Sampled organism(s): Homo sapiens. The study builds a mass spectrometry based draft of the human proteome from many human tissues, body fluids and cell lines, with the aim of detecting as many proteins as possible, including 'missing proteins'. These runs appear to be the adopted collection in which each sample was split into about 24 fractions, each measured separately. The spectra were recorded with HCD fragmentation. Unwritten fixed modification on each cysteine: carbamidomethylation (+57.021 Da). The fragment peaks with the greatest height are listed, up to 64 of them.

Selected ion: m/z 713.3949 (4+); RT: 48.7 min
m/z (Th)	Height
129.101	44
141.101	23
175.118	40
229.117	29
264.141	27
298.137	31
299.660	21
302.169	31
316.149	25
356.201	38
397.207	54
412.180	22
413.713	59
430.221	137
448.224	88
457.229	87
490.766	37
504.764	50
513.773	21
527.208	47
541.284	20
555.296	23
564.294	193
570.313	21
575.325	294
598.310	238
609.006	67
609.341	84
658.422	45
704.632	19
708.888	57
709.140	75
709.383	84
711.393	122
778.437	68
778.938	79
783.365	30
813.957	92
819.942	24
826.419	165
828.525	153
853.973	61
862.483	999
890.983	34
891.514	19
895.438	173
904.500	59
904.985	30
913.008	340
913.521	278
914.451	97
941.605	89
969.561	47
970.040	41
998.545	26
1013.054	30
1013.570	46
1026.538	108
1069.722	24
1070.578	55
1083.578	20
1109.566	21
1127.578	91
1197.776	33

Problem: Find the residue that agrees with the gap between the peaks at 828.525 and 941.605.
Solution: The step is 113.080; leucine or isoleucine (L/I) has residue mass 113.084 and matches it.

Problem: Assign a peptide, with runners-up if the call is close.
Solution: RCIPALDSLTPANEDQKIGIEIIKR
Chance of being right: 99%
Close rivals: n/a

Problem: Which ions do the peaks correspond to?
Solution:
ion	m/z
y1	175.118
y5	658.422
y7	828.525
y8	941.605
y13(2+)	778.437
y14(2+)	813.957
y15(2+)	862.483
y15(3+)	575.325
y16(2+)	913.008
y16(3+)	609.006
y17(2+)	969.561
y18(2+)	1013.054
y19(2+)	1070.578
b3	430.221
b4(2+)	264.141
b5	598.310
b5(2+)	299.660
b6	711.393
b6(2+)	356.201
b7	826.419
b7(2+)	413.713
b8(2+)	457.229
b9	1026.538
b9(2+)	513.773
b10	1127.578
b10(2+)	564.294
y15-NH3(2+)	853.973
y16-NH3(2+)	904.500
b8-H2O	895.438
b8-H2O(2+)	448.224
b9-H2O(2+)	504.764
b10-H2O	1109.566
b10-H2O(2+)	555.296
a5	570.313
a9	998.545
parent-H2O(4+)	708.888
parent-NH3(4+)	709.140
int LD	229.117
int LDS-H2O	298.137
int SLT	302.169
int LDS	316.149
int PALD	397.207
int PANE	412.180
int PANED	527.208
y16(3+) M+1	609.341
y13(2+) M+1	778.938

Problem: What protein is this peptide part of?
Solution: 60 kDa heat shock protein, mitochondrial (HSPD1, P10809), residues 446 to 470.

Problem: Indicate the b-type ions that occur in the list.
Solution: b3, b4, b5, b6, b7, b8, b9 and b10.